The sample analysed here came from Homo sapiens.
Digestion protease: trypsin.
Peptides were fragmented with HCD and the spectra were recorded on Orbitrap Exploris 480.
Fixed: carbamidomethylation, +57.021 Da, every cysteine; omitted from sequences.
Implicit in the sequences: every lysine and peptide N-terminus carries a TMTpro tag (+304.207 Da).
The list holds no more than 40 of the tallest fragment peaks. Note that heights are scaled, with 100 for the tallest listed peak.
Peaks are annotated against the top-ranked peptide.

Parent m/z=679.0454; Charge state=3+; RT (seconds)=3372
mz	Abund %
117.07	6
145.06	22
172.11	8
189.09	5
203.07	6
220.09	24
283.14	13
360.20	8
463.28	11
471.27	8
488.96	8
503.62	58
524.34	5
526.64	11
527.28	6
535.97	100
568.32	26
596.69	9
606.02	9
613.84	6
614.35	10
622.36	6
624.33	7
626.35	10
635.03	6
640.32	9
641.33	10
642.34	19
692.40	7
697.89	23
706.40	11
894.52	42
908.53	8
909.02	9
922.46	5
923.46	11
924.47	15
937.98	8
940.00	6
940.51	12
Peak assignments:
y3 +SGG: 220.09
y6 +PPI: 527.28
y7 +P: 624.33
b3(2+) +REE: 360.20
b8(2+): 622.36
b10(2+) +PA: 706.40
y13-18(2+): 614.35
b8-17(2+): 613.84
b10-17(2+): 697.89
Interpretation: REEAPSLRPAPPPISGG (good)
Modifications: only the fixed ones
Elemental formula: C83[13C]7H148N24[15N]2O27
Matched intensity: 17%
Bond coverage: 5 of 16
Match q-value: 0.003
Protein: Fibrinogen beta chain (FGB, P02675)
Taxon: Homo sapiens
Termini: one end was not made by the enzyme